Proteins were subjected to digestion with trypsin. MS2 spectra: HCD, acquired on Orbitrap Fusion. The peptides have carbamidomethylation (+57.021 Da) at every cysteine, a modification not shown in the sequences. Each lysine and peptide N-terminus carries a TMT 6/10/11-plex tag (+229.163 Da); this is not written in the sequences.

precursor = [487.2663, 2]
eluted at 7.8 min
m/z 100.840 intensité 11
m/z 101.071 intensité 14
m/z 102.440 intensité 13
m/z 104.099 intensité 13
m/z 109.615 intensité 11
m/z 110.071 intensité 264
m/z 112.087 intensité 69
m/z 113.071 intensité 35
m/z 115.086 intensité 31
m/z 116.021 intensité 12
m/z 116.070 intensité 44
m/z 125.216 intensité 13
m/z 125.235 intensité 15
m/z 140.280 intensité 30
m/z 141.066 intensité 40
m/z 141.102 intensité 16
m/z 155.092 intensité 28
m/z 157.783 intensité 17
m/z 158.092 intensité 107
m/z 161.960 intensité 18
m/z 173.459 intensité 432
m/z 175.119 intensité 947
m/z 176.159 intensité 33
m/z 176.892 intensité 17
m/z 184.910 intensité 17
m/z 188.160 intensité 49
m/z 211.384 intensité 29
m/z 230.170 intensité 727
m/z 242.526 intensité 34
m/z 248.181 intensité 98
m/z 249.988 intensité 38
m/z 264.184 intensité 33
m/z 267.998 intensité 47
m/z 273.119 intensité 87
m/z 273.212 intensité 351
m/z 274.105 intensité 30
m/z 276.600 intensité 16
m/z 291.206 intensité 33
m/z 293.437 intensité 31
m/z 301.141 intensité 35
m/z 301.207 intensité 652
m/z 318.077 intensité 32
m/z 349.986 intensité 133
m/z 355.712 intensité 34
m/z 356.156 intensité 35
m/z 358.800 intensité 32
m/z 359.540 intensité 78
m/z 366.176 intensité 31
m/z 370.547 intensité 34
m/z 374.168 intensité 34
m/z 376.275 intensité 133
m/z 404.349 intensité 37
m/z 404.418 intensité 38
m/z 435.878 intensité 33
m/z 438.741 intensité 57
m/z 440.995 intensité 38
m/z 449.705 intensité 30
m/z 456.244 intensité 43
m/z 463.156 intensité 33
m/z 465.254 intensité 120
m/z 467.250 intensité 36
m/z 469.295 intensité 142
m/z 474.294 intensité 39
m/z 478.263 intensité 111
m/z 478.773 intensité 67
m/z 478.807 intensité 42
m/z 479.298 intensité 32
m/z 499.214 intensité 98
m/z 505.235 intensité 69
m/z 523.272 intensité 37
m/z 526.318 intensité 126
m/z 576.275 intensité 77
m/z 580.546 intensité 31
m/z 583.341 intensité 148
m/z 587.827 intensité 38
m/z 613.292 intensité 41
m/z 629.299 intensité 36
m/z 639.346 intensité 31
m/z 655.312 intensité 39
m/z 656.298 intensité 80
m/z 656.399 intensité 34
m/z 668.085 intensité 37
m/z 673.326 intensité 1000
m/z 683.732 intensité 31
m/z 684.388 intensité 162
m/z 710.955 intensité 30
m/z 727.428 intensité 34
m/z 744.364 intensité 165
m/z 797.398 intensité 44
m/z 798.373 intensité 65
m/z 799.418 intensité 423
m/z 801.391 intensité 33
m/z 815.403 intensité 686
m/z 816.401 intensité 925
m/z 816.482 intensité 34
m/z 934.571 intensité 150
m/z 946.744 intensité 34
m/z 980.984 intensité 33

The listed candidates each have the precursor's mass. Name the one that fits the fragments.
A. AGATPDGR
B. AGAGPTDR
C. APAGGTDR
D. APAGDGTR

Best fit: C

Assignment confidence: almost certain
Peak assignments:
| m/z | ion |
|---|---|
| 175.119 | y1 |
| 505.235 | y5 |
| 576.275 | y6 |
| 673.326 | y7 |
| 301.207 | b1 |
| 469.295 | b3 |
| 526.318 | b4 |
| 583.341 | b5 |
| 684.388 | b6 |
| 799.418 | b7 |
| 158.092 | y1-NH3 |
| 273.119 | y2-NH3 |
| 374.168 | y3-NH3 |
| 655.312 | y7-H2O |
| 656.298 | y7-NH3 |
| 273.212 | a1 |
| 478.263 | precursor-H2O^2+ |
| 274.105 | internal GTD |
| 499.214 | internal PAGGTD |
| 112.087 | R-NH3 immonium |
| 230.170 | intact tag |